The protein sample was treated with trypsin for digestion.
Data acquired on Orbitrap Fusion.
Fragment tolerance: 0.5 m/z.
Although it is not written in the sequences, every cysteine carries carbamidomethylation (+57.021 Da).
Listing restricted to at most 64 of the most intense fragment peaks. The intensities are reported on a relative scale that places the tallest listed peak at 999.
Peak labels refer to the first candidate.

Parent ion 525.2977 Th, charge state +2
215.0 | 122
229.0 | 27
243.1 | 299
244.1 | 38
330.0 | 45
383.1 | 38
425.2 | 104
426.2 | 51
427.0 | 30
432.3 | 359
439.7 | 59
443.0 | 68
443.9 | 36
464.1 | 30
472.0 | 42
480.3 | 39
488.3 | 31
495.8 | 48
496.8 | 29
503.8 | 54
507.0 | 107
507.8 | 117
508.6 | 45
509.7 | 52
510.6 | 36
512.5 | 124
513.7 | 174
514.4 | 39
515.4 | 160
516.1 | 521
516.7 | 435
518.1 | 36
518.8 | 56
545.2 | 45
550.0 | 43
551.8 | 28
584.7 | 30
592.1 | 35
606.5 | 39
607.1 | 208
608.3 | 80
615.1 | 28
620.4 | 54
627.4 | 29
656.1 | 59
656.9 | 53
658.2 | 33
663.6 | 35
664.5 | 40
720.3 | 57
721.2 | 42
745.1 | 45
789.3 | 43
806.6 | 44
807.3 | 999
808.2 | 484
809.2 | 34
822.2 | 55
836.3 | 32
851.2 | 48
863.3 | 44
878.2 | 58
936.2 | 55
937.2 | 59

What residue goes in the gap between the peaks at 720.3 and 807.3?
For a gap of 87.0, the match is serine (S), with residue mass 87.0.

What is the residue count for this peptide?
Residue count: 9.

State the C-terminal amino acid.
Lysine [K].

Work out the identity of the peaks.
  607.1 y5
  720.3 y6
  807.3 y7
  243.1 b2
  443.0 b4
  789.3 y7-18
  425.2 b4-18
  215.0 a2
  516.1 precursor-18^2
  608.3 y5 M+1
  808.2 y7 M+1

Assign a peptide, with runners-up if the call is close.
1. IESLPYSIK [near certain]

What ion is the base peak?
m/z 807.3 is y7: the last 7 residues (SLPYSIK), charge 1+.

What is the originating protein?
Aconitate hydratase (KP509_10G044400, A0A8T2TYH3), residues 123 to 131.